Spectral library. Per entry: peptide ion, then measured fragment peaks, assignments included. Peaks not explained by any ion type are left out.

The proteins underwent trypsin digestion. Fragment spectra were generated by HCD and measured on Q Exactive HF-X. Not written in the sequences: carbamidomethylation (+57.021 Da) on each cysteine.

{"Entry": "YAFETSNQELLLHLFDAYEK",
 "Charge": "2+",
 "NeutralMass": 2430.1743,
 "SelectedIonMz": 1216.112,
 "peaks": [[120.083, 853, "F immonium"], [129.104, 233, "y1-H2O"], [130.088, 153, "y1-NH3"], [136.077, 428, "Y immonium"], [147.115, 297, "y1"], [207.115, 344, "a2"], [219.116, 156, "int(AF)"], [235.111, 884, "b2"], [249.127, 179, "int(FE-CO)"], [258.148, 366, "y2-H2O"], [263.106, 325, "int(FD)"], [276.159, 442, "y2"], [277.122, 434, "int(FE)"], [360.161, 150, "int(FET-H2O)"], [378.171, 199, "int(FET)"], [382.181, 395, "b3"], [439.224, 528, "y3"], [483.229, 152, "a4"], [510.263, 999, "y4"], [511.224, 326, "b4"], [594.264, 123, "b5-H2O"], [612.271, 145, "b5"], [625.290, 487, "y5"], [772.361, 610, "y6"], [885.448, 528, "y7"], [1022.507, 924, "y8"], [1135.590, 583, "y9"], [1136.596, 615, "y9 iso1"], [1248.679, 354, "y10"], [1249.680, 502, "y10 iso1"], [1361.770, 234, "y11"], [1362.766, 386, "y11 iso1"], [1490.806, 206, "y12"], [1491.812, 322, "y12 iso1"], [1546.781, 119, "b13"], [1547.781, 204, "b13 iso1"]]}
Match confidence: 0.99

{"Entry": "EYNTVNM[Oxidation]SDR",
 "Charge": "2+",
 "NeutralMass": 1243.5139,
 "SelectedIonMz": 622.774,
 "peaks": [[102.057, 224, "a1"], [136.078, 183, "Y immonium"], [175.121, 253, "y1"], [265.122, 696, "a2"], [275.107, 174, "b2-H2O"], [293.117, 208, "b2"], [377.183, 173, "y3"], [389.152, 258, "b3-H2O"], [419.695, 136, "y7^2"], [490.196, 255, "b4-H2O"], [574.264, 449, "y5-CH4SO"], [638.265, 999, "y5"], [673.335, 255, "y6-CH4SO"], [838.379, 334, "y7"], [888.426, 274, "y8-CH4SO"], [952.429, 327, "y8"]]}
Match confidence: 0.99